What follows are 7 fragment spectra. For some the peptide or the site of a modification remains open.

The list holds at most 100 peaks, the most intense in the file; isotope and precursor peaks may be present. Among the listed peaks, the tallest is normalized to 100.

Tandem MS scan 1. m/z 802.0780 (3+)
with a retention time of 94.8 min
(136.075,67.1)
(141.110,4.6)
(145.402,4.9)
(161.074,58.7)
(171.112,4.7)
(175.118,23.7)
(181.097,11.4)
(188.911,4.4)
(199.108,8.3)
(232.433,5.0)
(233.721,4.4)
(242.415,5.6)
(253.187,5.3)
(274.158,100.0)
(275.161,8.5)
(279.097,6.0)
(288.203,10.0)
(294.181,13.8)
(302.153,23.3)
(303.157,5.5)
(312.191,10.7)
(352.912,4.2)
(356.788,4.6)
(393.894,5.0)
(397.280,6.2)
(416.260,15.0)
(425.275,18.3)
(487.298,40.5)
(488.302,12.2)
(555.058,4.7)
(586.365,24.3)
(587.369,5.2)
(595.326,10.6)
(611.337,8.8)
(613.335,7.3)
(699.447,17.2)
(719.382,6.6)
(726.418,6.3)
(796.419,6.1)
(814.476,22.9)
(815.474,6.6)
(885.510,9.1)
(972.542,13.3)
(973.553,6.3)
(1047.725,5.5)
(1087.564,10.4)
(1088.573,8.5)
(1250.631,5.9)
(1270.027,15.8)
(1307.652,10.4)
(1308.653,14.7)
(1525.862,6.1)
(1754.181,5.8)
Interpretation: [Carbamidomethyl]-MLPTIIADNAGYDSADLVAQLR [0.70]
Explained peaks: 136.075 immonium Y, 161.074 a1, 171.112 internal-VA, 175.118 y1, 181.097 internal-PT-H2O, 199.108 internal-PT, 274.158 a2, 275.161 a2 M+1, 279.097 internal-YD, 288.203 y2, 294.181 internal-LPT-H2O, 302.153 b2, 303.157 b2 M+1, 312.191 internal-LPT, 416.260 y3, 425.275 internal-LPTI, 487.298 y4, 488.302 y4 M+1, 586.365 y5, 587.369 y5 M+1, 595.326 b5-H2O, 611.337 internal-PTIIAD, 613.335 b5, 699.447 y6, 726.418 b6, 814.476 y7, 815.474 y7 M+1, 885.510 y8, 972.542 y9, 973.553 y9 M+1, 1087.564 y10, 1088.573 y10 M+1, 1250.631 y11, 1307.652 y12, 1308.653 y12 M+1

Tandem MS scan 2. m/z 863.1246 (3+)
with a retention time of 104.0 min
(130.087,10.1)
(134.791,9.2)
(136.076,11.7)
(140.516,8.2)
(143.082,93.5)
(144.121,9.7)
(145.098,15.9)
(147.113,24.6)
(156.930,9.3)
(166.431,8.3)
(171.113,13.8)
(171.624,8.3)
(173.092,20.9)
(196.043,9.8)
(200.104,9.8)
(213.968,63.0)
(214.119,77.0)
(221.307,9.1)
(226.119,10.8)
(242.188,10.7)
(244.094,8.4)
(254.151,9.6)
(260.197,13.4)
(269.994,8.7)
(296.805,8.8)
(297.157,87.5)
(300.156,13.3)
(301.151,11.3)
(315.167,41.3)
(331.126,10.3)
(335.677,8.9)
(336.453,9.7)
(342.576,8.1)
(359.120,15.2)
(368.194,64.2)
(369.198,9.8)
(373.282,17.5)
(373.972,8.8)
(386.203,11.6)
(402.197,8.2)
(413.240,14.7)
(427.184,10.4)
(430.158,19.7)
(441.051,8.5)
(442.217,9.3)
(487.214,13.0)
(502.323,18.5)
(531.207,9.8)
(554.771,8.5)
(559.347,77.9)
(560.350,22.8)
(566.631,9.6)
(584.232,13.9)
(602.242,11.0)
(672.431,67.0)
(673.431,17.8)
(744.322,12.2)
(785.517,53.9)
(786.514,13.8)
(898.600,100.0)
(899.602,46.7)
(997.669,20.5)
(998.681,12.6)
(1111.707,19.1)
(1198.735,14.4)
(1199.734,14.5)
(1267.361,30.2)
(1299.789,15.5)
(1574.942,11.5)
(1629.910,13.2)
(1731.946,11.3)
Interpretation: [Carbamyl]-VATAQDDITGDGTTSNVLIIGELLK [0.90]
Explained peaks: 130.087 y1-NH3, 143.082 b1, 145.098 internal-AT-CO, 147.113 y1, 171.113 internal-IG, 173.092 internal-AT, 200.104 internal-AQ, 214.119 b2, 242.188 y2-H2O, 244.094 internal-QD, 260.197 y2, 297.157 b3-H2O, 300.156 internal-IGE, 301.151 internal-TAQ, 315.167 b3, 331.126 internal-TGDG, 359.120 internal-QDD, 368.194 b4-H2O, 369.198 b4-H2O M+1, 373.282 y3, 386.203 b4, 402.197 internal-TSNV, 413.240 internal-IIGE, 430.158 internal-AQDD, 502.323 y4, 559.347 y5, 560.350 y5 M+1, 672.431 y6, 673.431 y6 M+1, 744.322 b7, 785.517 y7, 786.514 y7 M+1, 898.600 y8, 899.602 y8 M+1, 997.669 y9, 998.681 y9 M+1, 1111.707 y10, 1198.735 y11, 1199.734 y11 M+1, 1299.789 y12, 1629.910 y16

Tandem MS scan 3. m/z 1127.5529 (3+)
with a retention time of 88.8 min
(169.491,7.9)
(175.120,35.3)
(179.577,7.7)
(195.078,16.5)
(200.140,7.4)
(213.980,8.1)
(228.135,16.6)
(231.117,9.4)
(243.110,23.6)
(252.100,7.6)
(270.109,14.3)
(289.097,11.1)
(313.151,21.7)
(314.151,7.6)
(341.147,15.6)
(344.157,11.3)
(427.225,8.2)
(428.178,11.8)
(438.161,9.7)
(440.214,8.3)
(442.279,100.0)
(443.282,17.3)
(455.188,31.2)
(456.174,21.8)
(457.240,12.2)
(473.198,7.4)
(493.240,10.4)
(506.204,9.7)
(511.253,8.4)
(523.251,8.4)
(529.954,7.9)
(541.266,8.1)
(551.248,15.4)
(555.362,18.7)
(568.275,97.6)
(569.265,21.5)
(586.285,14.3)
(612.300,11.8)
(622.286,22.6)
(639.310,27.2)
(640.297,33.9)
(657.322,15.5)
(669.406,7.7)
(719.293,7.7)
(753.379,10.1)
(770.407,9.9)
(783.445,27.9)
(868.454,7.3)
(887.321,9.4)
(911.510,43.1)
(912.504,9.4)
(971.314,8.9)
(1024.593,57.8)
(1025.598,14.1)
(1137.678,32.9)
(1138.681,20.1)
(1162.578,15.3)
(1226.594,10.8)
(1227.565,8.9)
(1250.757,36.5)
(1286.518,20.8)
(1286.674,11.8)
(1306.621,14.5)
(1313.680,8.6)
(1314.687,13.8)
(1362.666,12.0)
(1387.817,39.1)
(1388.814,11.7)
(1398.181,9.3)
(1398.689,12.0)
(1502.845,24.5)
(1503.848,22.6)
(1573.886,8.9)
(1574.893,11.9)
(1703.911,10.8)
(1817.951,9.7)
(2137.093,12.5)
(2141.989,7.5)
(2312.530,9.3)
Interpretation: ETGANLAIC[Carbamidomethyl]QWGFDDEAN[Deamidated]HLLLQNNLPAVR [0.98]
Explained peaks: 175.120 y1, 200.140 internal-NL-CO, 228.135 internal-NL, 243.110 internal-QN, 270.109 b3-H2O, 289.097 internal-C[Carbamidomethyl]Q, 341.147 b4-H2O, 344.157 internal-TGAN, 442.279 y4, 443.282 y4 M+1, 455.188 b5-H2O, 456.174 b5-NH3, 473.198 b5, 506.204 internal-WGFD, 555.362 y5, 568.275 b6-H2O, 569.265 b6-NH3, 586.285 b6, 639.310 b7-H2O, 640.297 b7-NH3, 657.322 b7, 669.406 y6, 753.379 b8-NH3, 770.407 b8, 783.445 y7, 911.510 y8, 1024.593 y9, 1025.598 y9 M+1, 1137.678 y10, 1138.681 y10 M+1, 1250.757 y11, 1362.666 y23++, 1387.817 y12, 1388.814 y12 M+1, 1398.181 y24++, 1398.689 y24++ M+1, 1502.845 y13, 1503.848 y13 M+1, 1573.886 y14, 1574.893 y14 M+1, 1817.951 y16, 2137.093 y19

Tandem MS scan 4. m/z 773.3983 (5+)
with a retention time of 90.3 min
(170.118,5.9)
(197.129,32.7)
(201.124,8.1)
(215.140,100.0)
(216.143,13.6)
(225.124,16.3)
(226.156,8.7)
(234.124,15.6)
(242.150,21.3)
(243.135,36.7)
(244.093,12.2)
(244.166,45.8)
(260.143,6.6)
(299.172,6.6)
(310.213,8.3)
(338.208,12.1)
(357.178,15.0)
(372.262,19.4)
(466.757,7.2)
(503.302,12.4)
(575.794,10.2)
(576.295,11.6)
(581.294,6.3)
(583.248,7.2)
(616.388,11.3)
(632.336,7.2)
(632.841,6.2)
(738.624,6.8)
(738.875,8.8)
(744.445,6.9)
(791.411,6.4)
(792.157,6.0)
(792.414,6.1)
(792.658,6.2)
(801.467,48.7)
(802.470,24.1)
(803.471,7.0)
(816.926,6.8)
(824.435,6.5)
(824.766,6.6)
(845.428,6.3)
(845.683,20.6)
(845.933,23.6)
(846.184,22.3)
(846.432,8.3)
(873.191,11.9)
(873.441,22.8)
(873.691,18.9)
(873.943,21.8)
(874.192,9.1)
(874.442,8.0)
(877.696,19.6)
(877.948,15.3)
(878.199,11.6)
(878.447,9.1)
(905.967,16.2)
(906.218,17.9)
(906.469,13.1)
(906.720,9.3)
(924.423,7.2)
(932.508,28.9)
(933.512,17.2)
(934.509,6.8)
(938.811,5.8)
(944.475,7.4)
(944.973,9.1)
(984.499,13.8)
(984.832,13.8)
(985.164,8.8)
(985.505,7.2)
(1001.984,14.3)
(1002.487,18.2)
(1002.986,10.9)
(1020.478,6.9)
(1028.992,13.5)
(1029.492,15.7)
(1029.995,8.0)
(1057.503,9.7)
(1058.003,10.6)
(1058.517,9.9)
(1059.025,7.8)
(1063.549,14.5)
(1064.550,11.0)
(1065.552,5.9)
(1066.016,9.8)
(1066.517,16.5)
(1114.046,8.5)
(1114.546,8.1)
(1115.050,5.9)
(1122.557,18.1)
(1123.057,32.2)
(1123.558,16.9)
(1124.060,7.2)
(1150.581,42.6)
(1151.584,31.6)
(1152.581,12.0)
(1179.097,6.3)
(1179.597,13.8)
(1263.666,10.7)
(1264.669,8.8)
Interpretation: EIIQDVTLHDLDVAN[Deamidated]ARPQGGQDILSMMGQLMKPK [0.45]; EIIQDVTLHDLDVANARPQ[Deamidated]GGQDILSMMGQLMKPK [0.30]; EIIQDVTLHDLDVANARPQGGQ[Deamidated]DILSMMGQLMKPK [0.20]
Same sequence; the site is what is uncertain.
Explained peaks for the leading candidate: 201.124 internal-VT, 215.140 a2, 216.143 a2 M+1, 225.124 b2-H2O, 226.156 y2-H2O, 242.150 internal-IQ, 243.135 b2, 244.093 internal-QD, 244.166 y2, 260.143 internal-MK, 299.172 internal-GQL, 338.208 b3-H2O, 357.178 internal-IQD, 372.262 y3, 466.757 y8++, 503.302 y4, 575.794 y10++, 576.295 y10++ M+1, 581.294 b5-H2O, 583.248 internal-PQGGQD, 616.388 y5, 632.336 y11++, 632.841 y11++ M+1, 744.445 y6, 801.467 y7, 802.470 y7 M+1, 803.471 y7 M+2, 932.508 y8, 933.512 y8 M+1, 934.509 y8 M+2, 938.811 y26+++, 944.475 b17-NH3++, 944.973 b17-NH3++ M+1, 984.499 y27+++, 984.832 y27+++ M+1, 985.164 y27+++ M+2, 985.505 y27+++ M+3, 1063.549 y9, 1064.550 y9 M+1, 1065.552 y9 M+2, 1114.046 b21-NH3++, 1114.546 b21-NH3++ M+1, 1115.050 b21-NH3++ M+2, 1150.581 y10, 1151.584 y10 M+1, 1152.581 y10 M+2, 1263.666 y11, 1264.669 y11 M+1

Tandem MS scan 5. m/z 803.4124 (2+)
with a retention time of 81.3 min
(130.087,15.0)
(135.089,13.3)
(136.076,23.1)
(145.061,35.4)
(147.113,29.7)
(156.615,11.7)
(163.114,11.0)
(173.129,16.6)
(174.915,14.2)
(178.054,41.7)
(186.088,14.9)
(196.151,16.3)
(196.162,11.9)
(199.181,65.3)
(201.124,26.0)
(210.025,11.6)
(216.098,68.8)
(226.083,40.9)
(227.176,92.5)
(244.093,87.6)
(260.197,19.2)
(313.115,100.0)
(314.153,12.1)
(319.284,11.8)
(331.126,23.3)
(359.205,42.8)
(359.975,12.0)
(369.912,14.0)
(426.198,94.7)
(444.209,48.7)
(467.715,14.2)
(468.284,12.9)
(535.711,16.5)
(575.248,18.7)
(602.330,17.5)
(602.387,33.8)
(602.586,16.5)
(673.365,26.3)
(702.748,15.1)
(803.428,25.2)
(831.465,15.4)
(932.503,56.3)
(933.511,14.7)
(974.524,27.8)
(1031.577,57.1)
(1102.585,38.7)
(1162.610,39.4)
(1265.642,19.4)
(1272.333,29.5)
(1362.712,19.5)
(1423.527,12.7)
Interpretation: [Carbamidomethyl]-DASLMVTNDGATILK [0.70]
Explained peaks: 130.087 y1-NH3, 145.061 a1, 147.113 y1, 173.129 internal-SL-CO, 199.181 internal-IL-CO, 201.124 internal-SL, 216.098 a2, 226.083 b2-H2O, 227.176 internal-IL, 244.093 b2, 260.197 y2, 313.115 b3-H2O, 331.126 b3, 359.205 y7++, 426.198 b4-H2O, 444.209 b4, 575.248 b5, 602.387 y6, 673.365 y13-NH3++, 831.465 y8, 932.503 y9, 933.511 y9 M+1, 1031.577 y10, 1162.610 y11, 1362.712 y13

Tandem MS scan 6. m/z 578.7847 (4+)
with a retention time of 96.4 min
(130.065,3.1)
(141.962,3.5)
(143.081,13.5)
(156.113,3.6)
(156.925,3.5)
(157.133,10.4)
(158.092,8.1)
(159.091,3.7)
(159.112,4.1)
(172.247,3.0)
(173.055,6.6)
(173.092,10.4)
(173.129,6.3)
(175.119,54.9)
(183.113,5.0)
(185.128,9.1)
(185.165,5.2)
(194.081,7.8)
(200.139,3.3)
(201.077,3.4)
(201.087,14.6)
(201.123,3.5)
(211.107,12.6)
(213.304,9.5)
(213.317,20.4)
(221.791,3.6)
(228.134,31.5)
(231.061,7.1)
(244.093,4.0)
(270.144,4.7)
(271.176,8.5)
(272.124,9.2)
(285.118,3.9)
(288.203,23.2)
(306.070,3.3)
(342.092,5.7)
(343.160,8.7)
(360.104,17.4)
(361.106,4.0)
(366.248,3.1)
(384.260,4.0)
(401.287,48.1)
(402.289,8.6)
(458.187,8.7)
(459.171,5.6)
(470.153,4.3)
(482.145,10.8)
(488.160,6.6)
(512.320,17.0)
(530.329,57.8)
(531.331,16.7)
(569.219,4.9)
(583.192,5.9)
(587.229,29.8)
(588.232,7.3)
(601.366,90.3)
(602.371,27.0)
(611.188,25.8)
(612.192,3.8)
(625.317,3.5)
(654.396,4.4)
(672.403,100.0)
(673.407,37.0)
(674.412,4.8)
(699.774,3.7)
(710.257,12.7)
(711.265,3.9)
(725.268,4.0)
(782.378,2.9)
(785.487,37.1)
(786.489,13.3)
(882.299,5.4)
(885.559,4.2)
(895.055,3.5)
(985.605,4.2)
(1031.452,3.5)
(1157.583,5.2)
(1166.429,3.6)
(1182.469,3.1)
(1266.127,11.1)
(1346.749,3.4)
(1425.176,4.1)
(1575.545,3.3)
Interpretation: VQDDEVGDGTTSVTVLAAELLR plus an aluminium ion in place of three protons (+23.958 Da), site not determined [0.90]
Explained peaks: 143.081 internal-AA, 157.133 internal-LA-CO, 158.092 y1-NH3, 173.055 internal-GD, 173.092 internal-AE-CO, 173.129 internal-VT-CO, 175.119 y1, 183.113 internal-VT-H2O, 185.128 internal-LA, 200.139 a2, 201.087 internal-AE, 201.123 internal-VT, 211.107 b2-NH3, 228.134 b2, 244.093 internal-QD, 271.176 y2-NH3, 272.124 internal-VGD, 288.203 y2, 343.160 b3, 384.260 y3-NH3, 401.287 y3, 402.289 y3 M+1, 482.145 b4, 512.320 y4-H2O, 530.329 y4, 531.331 y4 M+1, 583.192 a5, 601.366 y5, 602.371 y5 M+1, 611.188 b5, 612.192 b5 M+1, 654.396 y6-H2O, 672.403 y6, 673.407 y6 M+1, 674.412 y6 M+2, 710.257 b6, 711.265 b6 M+1, 785.487 y7, 786.489 y7 M+1, 882.299 b8, 985.605 y9

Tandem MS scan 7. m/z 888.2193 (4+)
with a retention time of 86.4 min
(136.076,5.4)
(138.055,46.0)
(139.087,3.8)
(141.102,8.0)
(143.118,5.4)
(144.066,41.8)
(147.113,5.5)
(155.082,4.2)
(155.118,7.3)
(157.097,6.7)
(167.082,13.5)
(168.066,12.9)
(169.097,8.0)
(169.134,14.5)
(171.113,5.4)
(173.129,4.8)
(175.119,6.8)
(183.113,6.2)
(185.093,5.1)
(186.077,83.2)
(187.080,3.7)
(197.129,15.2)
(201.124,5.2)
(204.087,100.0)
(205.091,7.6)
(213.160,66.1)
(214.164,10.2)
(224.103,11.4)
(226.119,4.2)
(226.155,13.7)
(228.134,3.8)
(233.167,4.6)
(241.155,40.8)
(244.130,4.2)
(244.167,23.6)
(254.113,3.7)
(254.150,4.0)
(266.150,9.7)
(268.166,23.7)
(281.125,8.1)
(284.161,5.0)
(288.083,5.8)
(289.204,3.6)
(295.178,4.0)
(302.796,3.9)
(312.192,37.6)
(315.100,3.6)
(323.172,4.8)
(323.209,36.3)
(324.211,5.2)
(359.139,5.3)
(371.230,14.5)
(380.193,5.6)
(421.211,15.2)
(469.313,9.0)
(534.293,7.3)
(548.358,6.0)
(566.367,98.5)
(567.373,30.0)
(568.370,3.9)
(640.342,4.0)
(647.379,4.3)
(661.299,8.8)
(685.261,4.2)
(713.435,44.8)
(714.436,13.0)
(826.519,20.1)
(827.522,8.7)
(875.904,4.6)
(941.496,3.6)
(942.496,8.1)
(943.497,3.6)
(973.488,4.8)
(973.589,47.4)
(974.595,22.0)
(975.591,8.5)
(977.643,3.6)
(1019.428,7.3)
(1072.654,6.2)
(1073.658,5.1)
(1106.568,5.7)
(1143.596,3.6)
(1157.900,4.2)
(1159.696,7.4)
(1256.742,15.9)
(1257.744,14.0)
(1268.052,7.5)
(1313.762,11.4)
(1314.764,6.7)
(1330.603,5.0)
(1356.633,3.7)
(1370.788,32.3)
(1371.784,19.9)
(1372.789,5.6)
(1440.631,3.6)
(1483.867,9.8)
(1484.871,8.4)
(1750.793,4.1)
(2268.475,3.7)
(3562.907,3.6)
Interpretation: DKTVAPSTC[Carbamidomethyl]SKPTC[Carbamidomethyl]PPPELLGGPSVFIFPPKPK [0.90]
Peptide ends: one end was not made by the enzyme
Explained peaks: 147.113 y1, 226.119 b2-H2O, 226.155 y2-H2O, 228.134 internal-LGG, 244.130 b2, 244.167 y2, 266.150 internal-PSV-H2O, 268.166 internal-VAP, 284.161 internal-PSV, 323.209 internal-PPK, 324.211 internal-PPK M+1, 359.139 internal-PTC[Carbamidomethyl], 421.211 internal-PPPE, 469.313 y4, 534.293 internal-PPPEL, 566.367 y5, 567.373 y5 M+1, 647.379 internal-PPPELL, 661.299 internal-PSTC[Carbamidomethyl]SK, 713.435 y6, 714.436 y6 M+1, 826.519 y7, 827.522 y7 M+1, 973.589 y8, 974.595 y8 M+1, 975.591 y8 M+2, 1072.654 y9, 1073.658 y9 M+1, 1159.696 y10, 1256.742 y11, 1257.744 y11 M+1, 1313.762 y12, 1314.764 y12 M+1, 1356.633 b13-NH3, 1370.788 y13, 1371.784 y13 M+1, 1372.789 y13 M+2, 1483.867 y14, 1484.871 y14 M+1

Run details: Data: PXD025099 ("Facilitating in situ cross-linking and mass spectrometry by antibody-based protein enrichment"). Sample from Homo sapiens. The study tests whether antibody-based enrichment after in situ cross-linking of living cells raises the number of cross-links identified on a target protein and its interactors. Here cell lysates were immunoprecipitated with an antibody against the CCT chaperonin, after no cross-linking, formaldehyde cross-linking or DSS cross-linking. Living human cells cross-linked in situ (formaldehyde or DSS, or none), lysed, CCT immunoprecipitated with antibody, digested with trypsin; LC-MS/MS on Q Exactive HF, cross-linked peptide identification. Protein cleavage by trypsin. Instrument: Q Exactive HF, HCD.